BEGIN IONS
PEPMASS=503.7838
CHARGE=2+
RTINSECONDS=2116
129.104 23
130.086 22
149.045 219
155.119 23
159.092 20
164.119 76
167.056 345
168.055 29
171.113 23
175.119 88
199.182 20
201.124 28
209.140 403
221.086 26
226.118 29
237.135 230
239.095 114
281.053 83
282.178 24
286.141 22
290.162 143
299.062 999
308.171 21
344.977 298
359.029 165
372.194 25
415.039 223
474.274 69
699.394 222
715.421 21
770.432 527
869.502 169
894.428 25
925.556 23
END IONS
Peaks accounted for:
mz,ion
175.119,y(1)+ +R
699.394,y(6)+
770.432,y(7)+ +A
869.502,y(8)+ +V
237.135,b(2)+ +HV
308.171,b(3)+ +A
290.162,b(3)-H2O+
209.140,a(2)+
159.092,imm(W)
What it could be:
1) HVAPALGWR, probability 99%
Mods: none
Chemical formula: C47H71N15O10
Monoisotopic mass: 1005.5508 Da
Mass error: +2.2 ppm
Matched intensity: 38%
Backbone bonds with an ion: 4 of 8
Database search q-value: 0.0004
Observed mass: 1005.553 Da
Order not fixed by the main ion series: P4-W8

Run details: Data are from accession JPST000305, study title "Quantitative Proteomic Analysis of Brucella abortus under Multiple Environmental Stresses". Taxon: Brucella abortus. Cells were washed, sonicated in lysis buffer, then proteins were reduced, alkylated and trypsin-digested in solution. Nano-LC C18, 195 min gradient, Q Exactive HF, data-dependent top-15 HCD, label-free quantification with Proteome Discoverer/SEQUEST. The sample: strain: 104-M; material: cells. Proteolysis was carried out with trypsin.